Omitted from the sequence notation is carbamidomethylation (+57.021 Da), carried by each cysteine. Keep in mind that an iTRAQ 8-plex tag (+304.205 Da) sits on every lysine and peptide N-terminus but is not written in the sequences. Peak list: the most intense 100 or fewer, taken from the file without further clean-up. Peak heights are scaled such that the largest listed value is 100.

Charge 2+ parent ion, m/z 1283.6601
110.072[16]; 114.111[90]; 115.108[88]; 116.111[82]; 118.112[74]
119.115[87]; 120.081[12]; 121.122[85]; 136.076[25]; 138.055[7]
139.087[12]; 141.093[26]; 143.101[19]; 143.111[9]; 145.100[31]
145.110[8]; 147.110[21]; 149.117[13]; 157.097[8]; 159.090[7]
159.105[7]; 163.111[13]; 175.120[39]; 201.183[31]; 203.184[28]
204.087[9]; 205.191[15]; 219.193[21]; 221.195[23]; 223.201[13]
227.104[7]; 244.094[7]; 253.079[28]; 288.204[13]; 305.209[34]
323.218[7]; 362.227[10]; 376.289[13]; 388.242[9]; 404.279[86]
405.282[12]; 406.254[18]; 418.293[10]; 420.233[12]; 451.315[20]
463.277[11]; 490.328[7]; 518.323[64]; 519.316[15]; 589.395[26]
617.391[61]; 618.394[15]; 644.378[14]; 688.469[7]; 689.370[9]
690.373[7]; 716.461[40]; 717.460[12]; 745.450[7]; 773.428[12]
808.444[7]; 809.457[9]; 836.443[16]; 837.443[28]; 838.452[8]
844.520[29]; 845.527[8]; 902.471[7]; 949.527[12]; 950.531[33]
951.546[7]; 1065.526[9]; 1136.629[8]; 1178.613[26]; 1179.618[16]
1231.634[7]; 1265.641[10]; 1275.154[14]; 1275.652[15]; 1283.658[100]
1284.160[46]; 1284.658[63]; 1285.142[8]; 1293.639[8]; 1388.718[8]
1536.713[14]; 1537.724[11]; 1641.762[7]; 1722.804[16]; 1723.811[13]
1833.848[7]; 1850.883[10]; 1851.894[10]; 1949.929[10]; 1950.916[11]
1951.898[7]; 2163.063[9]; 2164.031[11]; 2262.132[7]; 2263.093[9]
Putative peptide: VNVVQWNEDLYEEQLVER
Confidence in the match: 0.99
Not ruled out: none close
Modified residues: only the fixed ones; Molecular formula: C107[13C]7H176N29[15N]O37; Error: +1.5 ppm; Backbone bonds with an ion: 13 of 17; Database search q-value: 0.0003; Source protein: Zinc-type alcohol dehydrogenase-like protein (C7M84_002692, A0A3R7MBY8); Organism: Penaeus vannamei
Fragment annotation: 1283.658: p(2+), 114.111: tag reporter, 115.108: tag reporter, 119.115: tag reporter, 404.279: b1, 121.122: tag reporter, 116.111: tag reporter, 118.112: tag reporter, 518.323: b2, 1284.658: p(2+) 2nd isotope, 617.391: b3, 1284.160: p(2+) isotope, 716.461: b4, 175.120: y1, 844.520: b5, 1178.613: y9, 589.395: a3, 136.076: Y immonium, 1722.804: y13, 1179.618: y9 isotope, 1275.652: p-17(2+) isotope, 618.394: b3 isotope, 1536.713: y12, 644.378: y5, 1275.154: p-17(2+), 1723.811: y13 isotope, 376.289: a1, 773.428: y6, 717.460: b4 isotope, 405.282: b1 isotope, 1537.724: y12 isotope, 1950.916: y15 isotope, 1850.883: y14, 1949.929: y15, 1851.894: y14 isotope, 1065.526: y8, 2163.063: y17, 1388.718: b9, 1293.639: y10, 845.527: b5 isotope, 688.469: a4, 159.090: W immonium, 1833.848: y14-17, 902.471: y7, 244.094: internal NE, 490.328: a2

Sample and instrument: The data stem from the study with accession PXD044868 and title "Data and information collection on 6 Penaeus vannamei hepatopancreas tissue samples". The sample material stems from Penaeus vannamei. The sample: material: hepatopancreas; treatment: white spot syndrome virus infection; time: 12 h post infection. Peptides were generated by digestion with trypsin. The experiment used Q Exactive HF as its mass spectrometer.